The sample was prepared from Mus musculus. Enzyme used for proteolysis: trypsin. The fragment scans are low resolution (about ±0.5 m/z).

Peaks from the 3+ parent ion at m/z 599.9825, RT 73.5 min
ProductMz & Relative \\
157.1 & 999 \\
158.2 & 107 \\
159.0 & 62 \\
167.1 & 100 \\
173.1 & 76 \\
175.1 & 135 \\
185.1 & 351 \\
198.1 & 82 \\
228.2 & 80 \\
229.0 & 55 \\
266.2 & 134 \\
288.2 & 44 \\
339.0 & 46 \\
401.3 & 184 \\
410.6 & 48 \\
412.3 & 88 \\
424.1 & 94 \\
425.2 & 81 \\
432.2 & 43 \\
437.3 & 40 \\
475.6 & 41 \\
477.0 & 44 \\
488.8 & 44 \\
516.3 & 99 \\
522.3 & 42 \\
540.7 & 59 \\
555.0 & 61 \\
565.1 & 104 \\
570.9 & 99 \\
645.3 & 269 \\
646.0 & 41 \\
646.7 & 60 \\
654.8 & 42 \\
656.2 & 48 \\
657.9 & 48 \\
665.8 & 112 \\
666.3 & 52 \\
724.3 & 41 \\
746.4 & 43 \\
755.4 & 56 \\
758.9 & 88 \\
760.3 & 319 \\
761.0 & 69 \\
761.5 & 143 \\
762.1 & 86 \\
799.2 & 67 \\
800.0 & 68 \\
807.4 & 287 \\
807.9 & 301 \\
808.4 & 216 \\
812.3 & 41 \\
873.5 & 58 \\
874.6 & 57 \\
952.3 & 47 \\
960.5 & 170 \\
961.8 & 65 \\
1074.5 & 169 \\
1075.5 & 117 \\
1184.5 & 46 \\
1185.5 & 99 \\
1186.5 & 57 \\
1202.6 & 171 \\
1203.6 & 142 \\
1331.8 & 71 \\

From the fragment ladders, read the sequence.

Precursor m/z = 599.9825, charge = 3+, neutral mass = 1796.926 Da.

y series read C-terminus first; origin at water plus a proton (19.018):
y1 175.1: +156.1 = R
y2 288.2: +113.1 = L/I
y3 401.3: +113.1 = L/I
y4 516.3: +115.0 = D
y5 645.3: +129.0 = E
y6 760.3: +115.0 = D
y7 873.5: +113.2 = L/I
y8 960.5: +87.0 = S
y9 1074.5: +114.0 = N
y10 1202.6: +128.1 = K/Q
What remains between the final y ion and the whole peptide (MH+)? 595.3 = residues not identified by this step

Series: b; read from: N-terminus; start: a proton (1.007):
b2 185.1: +184.1 = maybe A + L/I, or P + S; order not shown
b(n) 724.3: +539.2 = residues not identified by this step

Joining the ladders at b 185.1 and y 1202.6: 411.2 = residues not identified by this step

These steps get as far as (184.1 Da)(411.2 Da)(K/Q)NSLDEDLLR, leaving the gaps open. L stands for leucine or isoleucine, which have the same mass.

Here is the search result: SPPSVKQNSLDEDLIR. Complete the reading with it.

SP accounts for the 184.1 gap (calc. 184.085).
PSVK accounts for the 411.2 gap (calc. 411.248).
Whole peptide: calculated 1796.927 Da, measured 1796.926.

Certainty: 0.99
Assigned peaks: a2 or y1-H2O (157.1) | b2-H2O (167.1) | y1 (175.1) | b2 (185.1) | y2 (288.2) | y3 (401.3) | y7 2+ (437.3) | y4 (516.3) | y15 3+ (570.9) | y5 (645.3) | y11 2+ (665.8) | b7 (724.3) | y13 2+ (758.9) | y6 (760.3) | y14 2+ (807.9) | y7 (873.5) | y8 (960.5) | y9 (1074.5) | y9 M+1 (1075.5) | y10-NH3 (1185.5) | y10-NH3 M+1 (1186.5) | y10 (1202.6) | y10 M+1 (1203.6)